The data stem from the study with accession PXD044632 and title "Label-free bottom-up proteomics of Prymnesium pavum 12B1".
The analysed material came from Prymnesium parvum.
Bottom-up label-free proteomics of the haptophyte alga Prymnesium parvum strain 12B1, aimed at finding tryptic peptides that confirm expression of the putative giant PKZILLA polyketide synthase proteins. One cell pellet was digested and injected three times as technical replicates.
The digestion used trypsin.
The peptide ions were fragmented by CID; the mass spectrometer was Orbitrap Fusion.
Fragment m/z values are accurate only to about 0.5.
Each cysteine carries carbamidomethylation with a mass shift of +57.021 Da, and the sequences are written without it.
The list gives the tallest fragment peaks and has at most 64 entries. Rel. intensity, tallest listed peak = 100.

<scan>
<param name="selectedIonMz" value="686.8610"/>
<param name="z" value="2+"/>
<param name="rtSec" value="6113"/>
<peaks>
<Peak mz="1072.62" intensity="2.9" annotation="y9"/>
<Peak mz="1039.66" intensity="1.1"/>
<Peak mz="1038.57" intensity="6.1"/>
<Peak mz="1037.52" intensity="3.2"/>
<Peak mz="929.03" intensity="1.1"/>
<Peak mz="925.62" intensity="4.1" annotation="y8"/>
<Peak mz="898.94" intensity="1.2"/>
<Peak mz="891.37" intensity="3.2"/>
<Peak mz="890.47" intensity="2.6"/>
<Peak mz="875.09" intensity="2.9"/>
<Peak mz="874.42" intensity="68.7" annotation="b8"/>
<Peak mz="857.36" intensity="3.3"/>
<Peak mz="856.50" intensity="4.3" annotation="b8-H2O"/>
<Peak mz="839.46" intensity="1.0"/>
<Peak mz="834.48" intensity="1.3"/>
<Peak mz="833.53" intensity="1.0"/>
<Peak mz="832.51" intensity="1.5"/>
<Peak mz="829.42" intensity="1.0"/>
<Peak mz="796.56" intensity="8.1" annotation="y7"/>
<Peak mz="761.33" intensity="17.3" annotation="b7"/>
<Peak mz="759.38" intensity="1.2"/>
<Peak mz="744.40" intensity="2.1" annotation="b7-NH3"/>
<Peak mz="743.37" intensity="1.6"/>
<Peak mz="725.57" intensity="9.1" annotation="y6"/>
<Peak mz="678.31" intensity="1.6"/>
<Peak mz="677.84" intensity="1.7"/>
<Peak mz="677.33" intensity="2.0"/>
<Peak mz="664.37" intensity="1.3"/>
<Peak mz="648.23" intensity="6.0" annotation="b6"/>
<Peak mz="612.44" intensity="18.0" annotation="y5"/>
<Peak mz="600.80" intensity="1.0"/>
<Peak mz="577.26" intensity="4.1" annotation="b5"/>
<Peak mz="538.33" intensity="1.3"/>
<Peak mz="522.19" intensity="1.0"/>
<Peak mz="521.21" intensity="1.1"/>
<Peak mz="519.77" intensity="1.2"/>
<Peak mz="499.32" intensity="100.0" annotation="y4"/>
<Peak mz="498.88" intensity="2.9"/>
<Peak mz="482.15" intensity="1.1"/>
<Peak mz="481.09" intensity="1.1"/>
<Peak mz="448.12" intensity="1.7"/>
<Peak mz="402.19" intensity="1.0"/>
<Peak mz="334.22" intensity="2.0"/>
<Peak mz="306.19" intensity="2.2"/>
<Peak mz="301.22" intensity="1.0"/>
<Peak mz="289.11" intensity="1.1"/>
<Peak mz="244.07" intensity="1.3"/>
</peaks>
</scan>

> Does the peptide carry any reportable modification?
Negative.

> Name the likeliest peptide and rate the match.
DGQFEALIPNIR, confident, 99%

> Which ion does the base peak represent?
m/z 499.32 is due to y4, that is, the last 4 residues (PNIR), charge 1+.

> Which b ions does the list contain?
b5, b6, b7 and b8.